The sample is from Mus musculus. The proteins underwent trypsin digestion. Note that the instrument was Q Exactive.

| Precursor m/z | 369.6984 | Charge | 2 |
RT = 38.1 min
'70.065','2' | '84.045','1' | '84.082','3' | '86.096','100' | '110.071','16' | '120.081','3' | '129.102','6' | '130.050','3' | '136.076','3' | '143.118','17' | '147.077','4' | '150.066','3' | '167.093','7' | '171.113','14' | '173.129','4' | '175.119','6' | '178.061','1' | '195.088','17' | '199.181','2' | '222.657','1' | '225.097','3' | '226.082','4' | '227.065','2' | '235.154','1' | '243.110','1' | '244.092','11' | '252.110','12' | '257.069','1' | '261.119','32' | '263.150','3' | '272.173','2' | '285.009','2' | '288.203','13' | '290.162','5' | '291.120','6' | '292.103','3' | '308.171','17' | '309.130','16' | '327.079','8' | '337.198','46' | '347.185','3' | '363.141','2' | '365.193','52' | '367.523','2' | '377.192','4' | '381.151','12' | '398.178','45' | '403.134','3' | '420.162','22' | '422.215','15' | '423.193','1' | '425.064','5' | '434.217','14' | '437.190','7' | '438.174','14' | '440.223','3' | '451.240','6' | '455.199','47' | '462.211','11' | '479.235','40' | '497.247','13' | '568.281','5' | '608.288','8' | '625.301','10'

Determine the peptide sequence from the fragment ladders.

The precursor has m/z 369.6984 and charge 2+, which gives a neutral mass of 737.382 Da.

y ladder, starting at 19.018 for water plus a proton, read from the C-terminus:
y1 147.077: +128.059 = Q
y2 261.119: +114.042 = N
y3 398.178: +137.059 = H
y4 455.199: +57.021 = G
y5 568.281: +113.082 = L/I
y6 625.301: +57.020 = G
What remains between the final y ion and the whole peptide (MH+)? 113.09 = L/I

So the match is LGLGHNQ, and its mass works out to 737.382 Da. Note that the steps do not separate L from I.

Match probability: 0.99
Labelled peaks: y(1) at 147.077, y(2) at 261.119, y(3) at 398.178, y(4) at 455.199, y(5) at 568.281, y(6) at 625.301, b(2) at 171.113, y(1)-NH3 at 130.050, y(2)-H2O at 243.110, y(2)-NH3 at 244.092, y(3)-NH3 at 381.151, y(4)-H2O at 437.190, y(4)-NH3 at 438.174, a(2) at 143.118, int GH-CO at 167.093, int GH at 195.088, int HN at 252.110, int LGH at 308.171, int GHN at 309.130, int GLGH at 365.193, int LGHN at 422.215, imm Q-NH3 at 84.045, imm L/I at 86.096, imm H at 110.071